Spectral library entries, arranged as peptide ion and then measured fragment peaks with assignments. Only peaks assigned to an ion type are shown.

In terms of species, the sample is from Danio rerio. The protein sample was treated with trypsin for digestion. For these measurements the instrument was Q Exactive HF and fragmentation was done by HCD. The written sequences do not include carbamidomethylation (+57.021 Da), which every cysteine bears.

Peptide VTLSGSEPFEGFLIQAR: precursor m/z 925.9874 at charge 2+
(120.081,13) = imm. F,
(173.129,10) = a2,
(175.120,8) = y1,
(183.113,10) = b2-18,
(187.143,3) = int TL-28,
(201.123,16) = b2,
(215.140,6) = int TL,
(217.082,4) = int SE,
(246.157,5) = y2,
(296.198,13) = b3-18,
(374.213,13) = y3,
(401.241,5) = b4,
(487.300,7) = y4,
(589.319,9) = y10^2,
(600.383,7) = y5,
(656.332,4) = b7-18,
(674.341,3) = b7,
(804.475,19) = y7,
(933.503,9) = y8,
(1080.579,7) = y9,
(1177.639,100) = y10,
(1306.657,10) = y11,
(1393.711,10) = y12,
(1450.735,17) = y13,
(1537.760,13) = y14
Posterior probability: 0.99